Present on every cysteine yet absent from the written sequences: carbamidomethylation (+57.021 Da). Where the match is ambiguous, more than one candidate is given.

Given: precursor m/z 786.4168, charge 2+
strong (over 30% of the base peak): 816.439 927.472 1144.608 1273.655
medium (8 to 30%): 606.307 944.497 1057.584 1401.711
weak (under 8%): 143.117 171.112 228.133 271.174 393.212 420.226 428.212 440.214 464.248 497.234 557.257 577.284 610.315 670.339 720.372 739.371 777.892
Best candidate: GIGAESIQPLWCLK
ID confidence: near certain
Mods: only the fixed ones; Precursor mass error: +0.8 ppm; Bond coverage: 9 of 13; Residues the ladder does not order: G1-I2, P9-L10, C12-K14
Ion assignments: a2 (143.12); b2 (171.11); b3 (228.13); y3 (420.23); b5 (428.21); b6-18 (497.23); y4 (606.31); b7-18 (610.32); int. PLWCL (670.34); p-17^2+ (777.89); y6 (816.44); y7-17 (927.47); y7 (944.50); y8 (1057.58); y9 (1144.61); y10 (1273.66); y12 (1401.71)

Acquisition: The proteins were cleaved with trypsin. The instrument used was Q Exactive.